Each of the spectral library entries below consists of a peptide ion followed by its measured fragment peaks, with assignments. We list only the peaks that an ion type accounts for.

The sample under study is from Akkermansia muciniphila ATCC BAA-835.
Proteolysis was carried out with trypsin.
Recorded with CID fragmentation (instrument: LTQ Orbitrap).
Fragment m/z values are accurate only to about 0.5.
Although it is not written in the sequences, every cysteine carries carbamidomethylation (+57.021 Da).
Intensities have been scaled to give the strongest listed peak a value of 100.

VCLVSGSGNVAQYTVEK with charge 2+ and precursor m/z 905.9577
1339.4=100 [y(13)]
1252.4=48 [y(12)]
838.2=35 [y(7)]
1108.3=32 [y(10)]
1438.5=31 [y(14)]
1335.3=25 [b(13)]
1195.4=22 [y(11)]
973.3=21 [b(10)]
1172.3=20 [b(12)]
639.3=17 [y(5)]
373.0=16 [b(3)]
767.3=15 [y(6) or y(15)-18^2]
472.0=15 [b(4)]
776.3=14 [y(15)^2]
1051.3=14 [y(9)]
1551.4=14 [y(15)]
937.3=12 [y(8)]
1535.5=10 [b(15)]
1664.3=10 [b(16)]
1436.3=10 [b(14)]
541.0=10 [b(5)-18]
476.1=9 [y(4)]
1044.1=9 [b(11)]
874.2=8 [b(9)]
955.2=7 [b(10)-18]
1321.3=7 [y(13)-18]
444.1=6 [a(4)]
685.1=6 [b(7)-18]
1253.6=5 [y(12)+i]
1234.5=5 [y(12)-18]
839.4=5 [y(7)+i]
1109.3=4 [y(10)+i]
1420.4=4 [y(14)-18]
375.1=3 [y(3)]
558.9=3 [b(5)]
1196.5=3 [y(11)+i]
Probability correct: 99%